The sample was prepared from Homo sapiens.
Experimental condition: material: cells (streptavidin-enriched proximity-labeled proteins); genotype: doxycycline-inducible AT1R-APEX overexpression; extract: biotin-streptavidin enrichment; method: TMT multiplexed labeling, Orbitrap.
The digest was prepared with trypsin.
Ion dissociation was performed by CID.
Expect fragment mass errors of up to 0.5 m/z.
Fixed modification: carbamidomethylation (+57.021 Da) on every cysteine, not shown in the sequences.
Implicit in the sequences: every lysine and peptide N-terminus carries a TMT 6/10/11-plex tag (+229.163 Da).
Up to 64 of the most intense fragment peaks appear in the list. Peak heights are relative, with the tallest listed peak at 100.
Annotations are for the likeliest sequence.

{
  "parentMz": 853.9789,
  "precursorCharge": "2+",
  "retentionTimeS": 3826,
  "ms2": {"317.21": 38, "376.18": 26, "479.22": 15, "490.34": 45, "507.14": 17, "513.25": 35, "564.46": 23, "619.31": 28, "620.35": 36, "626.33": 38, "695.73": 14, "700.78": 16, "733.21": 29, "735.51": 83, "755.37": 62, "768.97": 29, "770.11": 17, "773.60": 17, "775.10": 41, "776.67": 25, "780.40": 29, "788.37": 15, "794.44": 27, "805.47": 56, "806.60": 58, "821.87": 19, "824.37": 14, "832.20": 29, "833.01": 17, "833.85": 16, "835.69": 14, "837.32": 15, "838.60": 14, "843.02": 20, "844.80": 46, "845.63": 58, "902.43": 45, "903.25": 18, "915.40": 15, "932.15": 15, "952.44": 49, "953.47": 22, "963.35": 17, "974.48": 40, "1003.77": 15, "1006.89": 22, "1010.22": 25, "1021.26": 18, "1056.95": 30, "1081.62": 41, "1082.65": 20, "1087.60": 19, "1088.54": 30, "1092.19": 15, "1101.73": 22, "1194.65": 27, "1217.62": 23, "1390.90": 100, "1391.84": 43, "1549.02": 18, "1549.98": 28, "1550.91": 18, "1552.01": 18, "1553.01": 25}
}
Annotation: [(317.21, "b1"), (376.18, "y1"), (490.34, "y2"), (513.25, "b3"), (619.31, "y3"), (626.33, "b4"), (755.37, "b5"), (788.37, "y4-NH3"), (805.47, "y4"), (844.80, "parent-H2O++"), (902.43, "b6"), (903.25, "b6 isotope"), (952.44, "y5"), (953.47, "y5 isotope"), (1081.62, "y6"), (1082.65, "y6 isotope"), (1088.54, "b7"), (1194.65, "y7"), (1217.62, "b8"), (1390.90, "y9"), (1391.84, "y9 isotope")]
Best candidate: SPVIEFWENK (very strong)
Chemical formula: C75[13C]8H125N15[15N]2O21
Theoretical neutral mass: 1705.9445 Da
Mass error: -0.7 ppm
Explained intensity: 43%
Protein match: Sodium- and chloride-dependent creatine transporter 1 (SLC6A8, P48029)
Taxon: Homo sapiens
Order taken from the database: P2-V3